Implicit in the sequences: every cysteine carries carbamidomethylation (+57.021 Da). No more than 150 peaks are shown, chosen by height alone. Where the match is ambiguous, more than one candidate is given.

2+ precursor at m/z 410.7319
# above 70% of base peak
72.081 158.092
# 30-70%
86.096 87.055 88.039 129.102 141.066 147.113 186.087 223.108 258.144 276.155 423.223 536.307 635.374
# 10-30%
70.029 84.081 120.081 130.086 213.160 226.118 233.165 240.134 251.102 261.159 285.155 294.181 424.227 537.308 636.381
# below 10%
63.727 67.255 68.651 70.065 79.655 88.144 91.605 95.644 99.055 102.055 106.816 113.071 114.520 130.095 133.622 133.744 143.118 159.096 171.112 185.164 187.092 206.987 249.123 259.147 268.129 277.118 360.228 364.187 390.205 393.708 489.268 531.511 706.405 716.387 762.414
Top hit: NAVLFEK (confident, 99%)
Modified residues: none
Formula: C38H61N9O11
Calculated mass: 819.4491 Da
Error: +0.2 ppm
Intensity explained: 75%
Cleavages seen: 6 of 6
From protein: Thioredoxin reductase (trxB, P56431)
Protein positions: 27-33
Organism: Helicobacter pylori
Precursor neutral mass: 819.449 Da
Marked peaks: V immonium 72.081 | K-NH3 immonium 84.081 | L/I immonium 86.096 | a1 87.055 | E immonium 102.055 | F immonium 120.081 | y1-H2O 129.102 | y1-NH3 130.086 | AV-CO internal 143.118 | y1 147.113 | a2 158.092 | a2 isotope 159.096 | AV internal 171.112 | VL-CO internal 185.164 | b2 186.087 | b2 isotope 187.092 | VL internal 213.160 | LF-CO internal 233.165 | FE-CO internal 249.123 | y2-H2O 258.144 | y2-H2O isotope 259.147 | LF internal 261.159 | b3-NH3 268.129 | y2 276.155 | FE internal 277.118 | b3 285.155 | VLF internal 360.228 | LFE internal 390.205 | y3 423.223 | y3 isotope 424.227 | VLFE internal 489.268 | y4 536.307 | y4 isotope 537.308 | y5 635.374 | y5 isotope 636.381 | y6 706.405

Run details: The sample: organism: Helicobacter pylori. Protein cleavage by trypsin.